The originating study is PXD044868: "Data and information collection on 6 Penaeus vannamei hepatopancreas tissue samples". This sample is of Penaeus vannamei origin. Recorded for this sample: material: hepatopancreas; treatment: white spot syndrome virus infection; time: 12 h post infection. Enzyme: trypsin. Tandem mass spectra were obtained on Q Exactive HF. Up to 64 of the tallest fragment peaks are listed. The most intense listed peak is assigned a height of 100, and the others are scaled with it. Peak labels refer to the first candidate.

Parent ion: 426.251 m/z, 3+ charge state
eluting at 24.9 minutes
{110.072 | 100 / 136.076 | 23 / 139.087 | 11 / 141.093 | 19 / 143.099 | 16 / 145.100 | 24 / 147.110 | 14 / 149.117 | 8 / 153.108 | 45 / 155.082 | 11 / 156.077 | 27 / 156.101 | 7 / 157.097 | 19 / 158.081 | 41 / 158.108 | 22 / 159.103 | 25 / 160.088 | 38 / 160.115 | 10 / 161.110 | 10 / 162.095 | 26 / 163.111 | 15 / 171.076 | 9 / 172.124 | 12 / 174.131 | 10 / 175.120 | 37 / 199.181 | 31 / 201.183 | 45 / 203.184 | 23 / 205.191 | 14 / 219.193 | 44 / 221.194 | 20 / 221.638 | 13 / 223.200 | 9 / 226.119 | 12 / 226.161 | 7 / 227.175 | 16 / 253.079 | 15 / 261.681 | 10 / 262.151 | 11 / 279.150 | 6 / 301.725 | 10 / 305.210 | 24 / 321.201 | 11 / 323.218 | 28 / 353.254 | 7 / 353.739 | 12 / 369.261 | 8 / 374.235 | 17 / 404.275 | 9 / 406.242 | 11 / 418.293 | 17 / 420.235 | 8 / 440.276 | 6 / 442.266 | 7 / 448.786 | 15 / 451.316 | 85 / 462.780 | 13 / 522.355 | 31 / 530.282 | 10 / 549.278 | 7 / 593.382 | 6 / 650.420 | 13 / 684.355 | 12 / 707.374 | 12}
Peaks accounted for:
| m/z | ion |
|---|---|
| 451.316 | y1+ |
| 226.161 | y1++ |
| 522.355 | y2+ |
| 261.681 | y2++ |
| 650.420 | y4+ |
| 374.235 | y5++ |
| 227.175 | b2+ |
| 530.282 | b5+ |
| 684.355 | b7+ |
| 199.181 | a2+ |
| 305.210 | whole tag |
Call: LLSTDPGAAK[+304.2054]
P(correct): 99%
Modifications: an iTRAQ 8-plex tag on K10
Matched intensity: 21%
Bond coverage: 6 of 9
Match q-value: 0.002
Order not shown by the fragments: S3-D5